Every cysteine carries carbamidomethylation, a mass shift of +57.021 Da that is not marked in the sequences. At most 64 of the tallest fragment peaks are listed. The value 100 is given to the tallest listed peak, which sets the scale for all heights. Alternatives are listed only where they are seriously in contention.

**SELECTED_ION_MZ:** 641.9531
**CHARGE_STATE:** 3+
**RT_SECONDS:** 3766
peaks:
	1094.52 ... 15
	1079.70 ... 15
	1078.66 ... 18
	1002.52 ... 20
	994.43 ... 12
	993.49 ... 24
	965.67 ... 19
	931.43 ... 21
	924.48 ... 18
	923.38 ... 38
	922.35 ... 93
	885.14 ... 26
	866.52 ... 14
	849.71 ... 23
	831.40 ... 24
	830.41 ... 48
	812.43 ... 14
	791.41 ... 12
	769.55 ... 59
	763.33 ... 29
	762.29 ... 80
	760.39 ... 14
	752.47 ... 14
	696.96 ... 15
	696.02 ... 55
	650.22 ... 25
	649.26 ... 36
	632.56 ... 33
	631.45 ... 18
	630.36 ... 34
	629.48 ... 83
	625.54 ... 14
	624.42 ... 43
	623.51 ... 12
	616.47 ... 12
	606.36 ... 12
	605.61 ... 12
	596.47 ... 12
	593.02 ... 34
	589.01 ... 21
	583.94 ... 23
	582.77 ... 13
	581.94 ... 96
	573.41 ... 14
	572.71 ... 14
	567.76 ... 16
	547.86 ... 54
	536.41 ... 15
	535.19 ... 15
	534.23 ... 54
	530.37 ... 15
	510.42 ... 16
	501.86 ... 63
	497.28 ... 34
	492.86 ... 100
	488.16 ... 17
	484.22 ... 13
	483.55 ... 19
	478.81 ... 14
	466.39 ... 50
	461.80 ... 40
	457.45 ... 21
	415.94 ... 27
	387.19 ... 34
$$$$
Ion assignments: {"y3": 387.19, "y4": 534.23, "y5": 649.26, "y6": 762.29, "y7": 922.35, "y7^2": 461.80, "y8": 993.49, "y8^2": 497.28, "y9": 1094.52, "y9^2": 547.86, "y14^2": 791.41, "b8": 830.41, "b8^2": 415.94, "b9": 931.43, "b9^2": 466.39, "b10": 1002.52, "b10^2": 501.86, "b11^2": 581.94, "b13^2": 696.02, "b14^2": 769.55, "b15^2": 849.71, "b16^2": 885.14, "b8-H2O": 812.43, "b10-H2O^2": 492.86, "b12-H2O^2": 629.48, "b14-H2O^2": 760.39, "y4 isotope": 535.19, "y6 isotope": 763.33, "b8 isotope": 831.40, "y7 isotope": 923.38, "y8 isotope": 994.43}
Peptide call: EGRPFSGVTACLDFCAH 0.99
Modified residues: only the fixed ones
Molecular formula: C82H122N24O26S2
Monoisotopic mass: 1922.8404 Da
Matched intensity: 68%
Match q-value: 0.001
Termini: one end was not made by the enzyme
Order not shown by the fragments: E1-R3, P4-V8

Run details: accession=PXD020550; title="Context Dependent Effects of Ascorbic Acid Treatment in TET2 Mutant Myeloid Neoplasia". The sample originates from Homo sapiens. Protein digestion was performed with trypsin. The instrument in this experiment was LTQ Orbitrap Elite; ions were fragmented by CID. Low-resolution MS/MS; allow 0.5 m/z on fragment masses.